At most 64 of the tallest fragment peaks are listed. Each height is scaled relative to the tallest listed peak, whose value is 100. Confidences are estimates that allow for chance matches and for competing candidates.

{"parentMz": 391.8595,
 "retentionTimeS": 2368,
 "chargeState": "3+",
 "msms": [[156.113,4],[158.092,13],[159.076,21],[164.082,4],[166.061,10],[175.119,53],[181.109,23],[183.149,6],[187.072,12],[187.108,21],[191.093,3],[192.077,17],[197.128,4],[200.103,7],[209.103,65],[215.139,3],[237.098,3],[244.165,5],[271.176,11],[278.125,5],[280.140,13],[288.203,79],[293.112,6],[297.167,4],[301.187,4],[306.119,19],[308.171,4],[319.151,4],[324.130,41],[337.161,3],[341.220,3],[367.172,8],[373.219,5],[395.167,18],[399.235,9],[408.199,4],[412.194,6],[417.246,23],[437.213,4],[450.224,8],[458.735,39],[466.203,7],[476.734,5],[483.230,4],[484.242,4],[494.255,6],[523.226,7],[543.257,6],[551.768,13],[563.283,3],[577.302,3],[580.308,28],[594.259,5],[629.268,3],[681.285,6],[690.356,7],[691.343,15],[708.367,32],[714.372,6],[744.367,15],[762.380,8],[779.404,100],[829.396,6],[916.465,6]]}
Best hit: ADAHAQYEIR (very strong)
Elemental formula: C50H76N16O17
Calculated mass: 1172.5574 Da
Precursor mass error: -0.7 ppm
Intensity explained: 77%
Bonds covered: 9 of 9
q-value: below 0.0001
From protein: Flavin-dependent thymidylate synthase (thyX, Q5LTY7)
Species: Ruegeria pomeroyi
Stretches of unproven order: none
Fragment matches:
m/z 779.404: y6
m/z 288.203: y2
m/z 209.103: internal-AH
m/z 175.119: y1
m/z 324.130: internal-DAH
m/z 458.735: y7²⁺
m/z 708.367: y5
m/z 580.308: y4
m/z 417.246: y3
m/z 181.109: internal-AH-CO
m/z 159.076: a2
m/z 395.167: b4
m/z 691.343: y5-NH3
m/z 280.140: internal-AHA
m/z 551.768: y9²⁺
m/z 158.092: y1-NH3
m/z 187.072: b2
m/z 271.176: y2-NH3
m/z 399.235: y3-H2O
m/z 450.224: y7-NH3²⁺
m/z 367.172: a4
m/z 762.380: y6-NH3
m/z 466.203: b5
m/z 690.356: y5-H2O
m/z 200.103: internal-AQ
m/z 494.255: y8²⁺
m/z 293.112: internal-YE
m/z 916.465: y7
m/z 543.257: y9-NH3²⁺
m/z 594.259: b6
m/z 408.199: internal-AHAQ
m/z 337.161: internal-HAQ
m/z 563.283: y4-NH3

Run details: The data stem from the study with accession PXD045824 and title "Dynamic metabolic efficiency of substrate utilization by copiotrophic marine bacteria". The study's record names Alteromonas macleodii and Ruegeria pomeroyi DSS-3. Experimental condition: strain: DSS-3; material: cells; medium: glucose + acetate. Enzymatic digestion was performed using trypsin. Which instrument? Orbitrap Fusion.